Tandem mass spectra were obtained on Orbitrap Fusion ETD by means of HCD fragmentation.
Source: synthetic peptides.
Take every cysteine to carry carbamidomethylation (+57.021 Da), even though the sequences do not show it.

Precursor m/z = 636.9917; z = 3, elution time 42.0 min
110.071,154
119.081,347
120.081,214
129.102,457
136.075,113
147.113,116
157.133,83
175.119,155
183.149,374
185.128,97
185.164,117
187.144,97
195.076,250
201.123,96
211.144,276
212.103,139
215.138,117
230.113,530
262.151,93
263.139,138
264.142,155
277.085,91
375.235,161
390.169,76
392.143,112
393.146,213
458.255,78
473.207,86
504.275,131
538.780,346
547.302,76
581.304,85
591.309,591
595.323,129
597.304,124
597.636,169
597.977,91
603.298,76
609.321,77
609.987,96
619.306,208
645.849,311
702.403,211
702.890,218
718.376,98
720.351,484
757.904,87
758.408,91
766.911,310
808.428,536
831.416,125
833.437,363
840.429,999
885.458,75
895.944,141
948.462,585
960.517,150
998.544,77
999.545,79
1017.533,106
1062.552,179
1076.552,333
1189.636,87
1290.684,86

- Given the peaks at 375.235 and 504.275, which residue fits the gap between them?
  The residue matching the gap of 129.040 is glutamate (E), residue mass 129.043.

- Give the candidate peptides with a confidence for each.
  TQM[Oxidation]ELTIKDLESEISR (prob. 99%)

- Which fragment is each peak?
  175.119	y(1)
262.151	y(2)
375.235	y(3)
504.275	y(4)
591.309	y(5)
948.462	y(8)
1290.684	y(11)
645.849	y(11)^2
766.911	y(13)^2
840.429	y(14)^2
230.113	b(2)
757.904	y(13)-H2O^2
758.408	y(13)-NH3^2
808.428	y(14)-CH4SO^2
831.416	y(14)-H2O^2
895.944	y(15)-NH3^2
212.103	b(2)-H2O
187.144	LT-CO internal
201.123	IS internal
215.138	LT internal
277.085	M[Oxidation]E internal
390.169	M[Oxidation]EL internal
458.255	TIKD internal